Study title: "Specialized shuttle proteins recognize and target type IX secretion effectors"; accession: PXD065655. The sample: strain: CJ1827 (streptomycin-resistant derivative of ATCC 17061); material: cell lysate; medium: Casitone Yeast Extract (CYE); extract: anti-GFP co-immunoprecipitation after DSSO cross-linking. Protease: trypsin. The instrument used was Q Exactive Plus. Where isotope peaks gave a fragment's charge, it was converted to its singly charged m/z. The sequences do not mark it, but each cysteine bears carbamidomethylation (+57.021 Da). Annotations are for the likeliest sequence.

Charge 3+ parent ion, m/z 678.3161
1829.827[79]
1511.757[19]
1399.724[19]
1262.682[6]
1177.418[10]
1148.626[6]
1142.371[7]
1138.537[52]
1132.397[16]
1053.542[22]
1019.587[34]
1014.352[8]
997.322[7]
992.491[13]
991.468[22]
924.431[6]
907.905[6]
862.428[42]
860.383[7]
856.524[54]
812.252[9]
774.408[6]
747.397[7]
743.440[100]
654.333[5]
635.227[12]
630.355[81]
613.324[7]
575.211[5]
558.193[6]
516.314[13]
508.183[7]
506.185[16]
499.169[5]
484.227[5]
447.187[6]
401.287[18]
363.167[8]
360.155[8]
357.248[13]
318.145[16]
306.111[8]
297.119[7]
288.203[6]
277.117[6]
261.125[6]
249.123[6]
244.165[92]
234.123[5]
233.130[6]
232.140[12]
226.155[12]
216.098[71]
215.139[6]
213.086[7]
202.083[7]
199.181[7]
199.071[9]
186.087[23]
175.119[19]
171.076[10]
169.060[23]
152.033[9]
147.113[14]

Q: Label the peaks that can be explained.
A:
  743.44 y6
  630.36 y5
  1829.83 y14-H2O
  856.52 y7
  1019.59 y8
  169.06 b2-NH3
  186.09 b2
  175.12 y1
  1399.72 y11
  401.29 y3
  516.31 y4
  1177.42 b9
  1014.35 b8
  997.32 b8-NH3
  613.32 y5-NH3
  297.12 b3-NH3
  1148.63 y9
  1262.68 y10
  924.43 y14(2+)
  288.20 y2
  499.17 b8-NH3(2+)

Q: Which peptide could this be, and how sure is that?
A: GQQCCHNEYLLNDILR
Probability: 99%

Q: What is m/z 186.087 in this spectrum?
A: For m/z 186.087, the assignment is b2: the first 2 residues (GQ), charge 1+.

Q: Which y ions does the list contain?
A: y1, y2, y3, y4, y5, y6, y7, y8, y9, y10, y11 and y14.

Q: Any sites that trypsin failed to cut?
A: There are none.